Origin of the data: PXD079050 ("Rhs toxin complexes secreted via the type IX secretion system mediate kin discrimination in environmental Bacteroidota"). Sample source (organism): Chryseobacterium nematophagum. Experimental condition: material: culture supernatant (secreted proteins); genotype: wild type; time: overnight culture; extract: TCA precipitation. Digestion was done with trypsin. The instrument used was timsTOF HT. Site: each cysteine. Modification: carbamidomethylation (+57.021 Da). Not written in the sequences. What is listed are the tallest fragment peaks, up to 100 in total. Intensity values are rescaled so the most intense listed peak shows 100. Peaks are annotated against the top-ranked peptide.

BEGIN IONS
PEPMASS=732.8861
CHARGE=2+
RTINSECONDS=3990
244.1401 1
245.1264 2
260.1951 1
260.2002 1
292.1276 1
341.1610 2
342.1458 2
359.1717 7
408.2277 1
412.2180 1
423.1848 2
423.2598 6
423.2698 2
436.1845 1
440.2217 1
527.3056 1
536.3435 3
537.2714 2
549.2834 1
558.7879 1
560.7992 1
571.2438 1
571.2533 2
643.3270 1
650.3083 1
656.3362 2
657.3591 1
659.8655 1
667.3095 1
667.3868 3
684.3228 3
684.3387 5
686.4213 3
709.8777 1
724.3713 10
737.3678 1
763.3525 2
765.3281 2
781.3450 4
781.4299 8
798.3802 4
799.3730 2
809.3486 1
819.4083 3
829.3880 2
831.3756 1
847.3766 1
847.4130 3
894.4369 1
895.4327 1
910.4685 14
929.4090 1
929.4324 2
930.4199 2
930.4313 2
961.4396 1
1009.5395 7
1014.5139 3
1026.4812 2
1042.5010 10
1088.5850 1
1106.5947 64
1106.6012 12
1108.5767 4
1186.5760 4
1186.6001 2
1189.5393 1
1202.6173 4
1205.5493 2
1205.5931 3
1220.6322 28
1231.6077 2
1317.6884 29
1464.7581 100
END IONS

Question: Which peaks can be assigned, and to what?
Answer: 245.13 b2 | 260.20 y2 | 341.16 b3-H2O | 342.15 b3-NH3 | 359.17 b3 | 423.26 y3 | 536.34 y4 | 537.27 b5-H2O | 571.25 internal PVENM | 656.34 a6 | 667.31 b6-NH3 | 667.39 y5 | 684.34 b6 | 724.37 precursor-NH3++ | 781.35 b7-NH3 | 781.43 y6 | 798.38 b7 | 910.47 y7 | 929.41 b8 | 1009.54 y8 | 1042.50 b9 | 1088.59 y9-H2O | 1106.59 y9 | 1202.62 y10-H2O | 1205.55 b10 | 1220.63 y10 | 1317.69 y11 | 1464.76 precursor

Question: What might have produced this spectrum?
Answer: FPNPVENMLYIK 99%

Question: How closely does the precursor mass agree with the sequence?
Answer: A theoretical m/z of 732.8814 puts the error at +6.4 ppm.